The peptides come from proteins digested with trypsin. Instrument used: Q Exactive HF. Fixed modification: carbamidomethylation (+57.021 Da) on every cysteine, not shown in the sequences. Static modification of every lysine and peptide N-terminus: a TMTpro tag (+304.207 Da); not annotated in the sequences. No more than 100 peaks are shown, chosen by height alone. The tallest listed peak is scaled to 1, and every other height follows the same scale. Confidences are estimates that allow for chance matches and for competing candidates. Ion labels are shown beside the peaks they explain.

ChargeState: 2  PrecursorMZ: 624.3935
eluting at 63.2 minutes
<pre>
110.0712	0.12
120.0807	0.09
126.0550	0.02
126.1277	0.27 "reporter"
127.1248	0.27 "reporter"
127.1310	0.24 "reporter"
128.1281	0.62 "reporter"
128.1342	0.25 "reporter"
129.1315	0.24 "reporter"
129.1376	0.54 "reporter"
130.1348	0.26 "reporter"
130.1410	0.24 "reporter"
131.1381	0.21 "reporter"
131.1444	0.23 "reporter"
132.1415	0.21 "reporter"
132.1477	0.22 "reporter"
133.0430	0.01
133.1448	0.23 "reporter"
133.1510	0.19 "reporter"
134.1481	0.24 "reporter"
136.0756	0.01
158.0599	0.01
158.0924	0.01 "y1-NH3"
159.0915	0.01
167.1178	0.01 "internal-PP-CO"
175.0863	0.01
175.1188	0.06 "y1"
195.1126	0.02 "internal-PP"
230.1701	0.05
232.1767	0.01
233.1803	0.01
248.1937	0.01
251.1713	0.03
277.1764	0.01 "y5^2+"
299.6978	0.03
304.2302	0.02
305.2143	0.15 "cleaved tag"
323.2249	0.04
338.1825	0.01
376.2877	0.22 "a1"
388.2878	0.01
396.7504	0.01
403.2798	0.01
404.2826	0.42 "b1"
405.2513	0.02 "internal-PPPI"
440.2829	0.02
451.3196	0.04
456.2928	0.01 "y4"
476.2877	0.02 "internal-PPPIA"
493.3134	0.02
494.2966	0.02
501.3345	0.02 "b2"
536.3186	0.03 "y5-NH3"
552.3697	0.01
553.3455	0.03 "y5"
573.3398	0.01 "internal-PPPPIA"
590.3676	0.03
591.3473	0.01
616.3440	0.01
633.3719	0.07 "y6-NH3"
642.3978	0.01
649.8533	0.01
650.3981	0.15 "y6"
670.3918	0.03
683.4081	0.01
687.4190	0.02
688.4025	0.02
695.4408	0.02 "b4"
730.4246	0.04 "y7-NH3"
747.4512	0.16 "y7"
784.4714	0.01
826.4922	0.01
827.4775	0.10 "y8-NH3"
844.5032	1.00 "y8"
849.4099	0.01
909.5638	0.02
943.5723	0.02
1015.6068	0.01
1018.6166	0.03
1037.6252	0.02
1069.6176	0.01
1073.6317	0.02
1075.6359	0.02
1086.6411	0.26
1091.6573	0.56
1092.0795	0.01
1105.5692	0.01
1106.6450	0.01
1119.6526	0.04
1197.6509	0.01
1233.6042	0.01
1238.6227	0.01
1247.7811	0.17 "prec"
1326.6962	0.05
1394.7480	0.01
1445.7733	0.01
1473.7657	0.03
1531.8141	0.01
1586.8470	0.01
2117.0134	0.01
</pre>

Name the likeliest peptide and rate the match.
  VPPPPPIAR (almost certain)